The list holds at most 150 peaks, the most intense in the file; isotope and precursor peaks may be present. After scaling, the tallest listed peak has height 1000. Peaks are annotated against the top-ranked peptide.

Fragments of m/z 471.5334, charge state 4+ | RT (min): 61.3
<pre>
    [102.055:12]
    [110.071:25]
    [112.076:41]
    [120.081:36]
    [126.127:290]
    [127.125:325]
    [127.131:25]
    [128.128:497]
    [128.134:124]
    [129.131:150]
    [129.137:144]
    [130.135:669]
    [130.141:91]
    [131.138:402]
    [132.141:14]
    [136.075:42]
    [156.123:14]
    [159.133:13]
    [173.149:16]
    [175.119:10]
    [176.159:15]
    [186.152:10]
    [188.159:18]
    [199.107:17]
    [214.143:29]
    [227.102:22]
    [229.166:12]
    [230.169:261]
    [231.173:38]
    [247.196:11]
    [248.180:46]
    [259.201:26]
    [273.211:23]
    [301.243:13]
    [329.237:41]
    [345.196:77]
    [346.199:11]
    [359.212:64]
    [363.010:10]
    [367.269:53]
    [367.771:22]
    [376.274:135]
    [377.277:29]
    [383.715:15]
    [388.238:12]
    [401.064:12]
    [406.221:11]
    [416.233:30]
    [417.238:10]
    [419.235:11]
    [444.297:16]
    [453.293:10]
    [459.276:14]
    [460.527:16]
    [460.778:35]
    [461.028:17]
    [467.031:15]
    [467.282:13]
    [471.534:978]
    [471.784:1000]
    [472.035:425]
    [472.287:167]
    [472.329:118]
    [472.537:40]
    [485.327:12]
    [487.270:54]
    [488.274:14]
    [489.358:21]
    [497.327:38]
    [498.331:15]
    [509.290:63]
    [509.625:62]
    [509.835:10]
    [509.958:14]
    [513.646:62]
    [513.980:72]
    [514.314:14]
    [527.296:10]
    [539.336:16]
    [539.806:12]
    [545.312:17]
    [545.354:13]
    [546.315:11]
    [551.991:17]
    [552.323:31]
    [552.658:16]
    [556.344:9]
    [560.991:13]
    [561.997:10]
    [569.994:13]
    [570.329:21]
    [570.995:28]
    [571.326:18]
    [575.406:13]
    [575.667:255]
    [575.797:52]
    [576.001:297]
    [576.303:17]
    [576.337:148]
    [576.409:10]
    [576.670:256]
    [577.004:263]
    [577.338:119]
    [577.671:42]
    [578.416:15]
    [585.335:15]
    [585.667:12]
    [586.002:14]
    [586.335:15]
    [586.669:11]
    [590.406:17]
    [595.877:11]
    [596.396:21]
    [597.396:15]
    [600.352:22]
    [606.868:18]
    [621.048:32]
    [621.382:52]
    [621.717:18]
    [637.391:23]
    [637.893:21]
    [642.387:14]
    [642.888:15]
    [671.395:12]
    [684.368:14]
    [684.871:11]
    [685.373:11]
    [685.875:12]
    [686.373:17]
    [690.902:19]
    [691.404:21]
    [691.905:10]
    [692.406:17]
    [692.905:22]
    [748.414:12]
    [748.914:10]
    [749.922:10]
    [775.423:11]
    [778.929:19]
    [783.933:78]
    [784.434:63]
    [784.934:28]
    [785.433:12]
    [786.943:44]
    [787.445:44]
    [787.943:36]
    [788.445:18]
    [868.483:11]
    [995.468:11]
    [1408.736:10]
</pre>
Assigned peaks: -
Peptide candidates: not identified
Observed mass: 1882.104 Da

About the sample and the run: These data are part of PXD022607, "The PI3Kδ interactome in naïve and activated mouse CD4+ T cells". The biological source of the sample is Mus musculus. Sample details: material: CD4+ T cell blasts; extract: streptavidin affinity purification; mixed: p110δ-AviTag vs control pull-down, unstimulated vs TCR-stimulated. Peptides were produced with trypsin as the protease. The spectra come from Q Exactive Plus, and fragmentation was by HCD.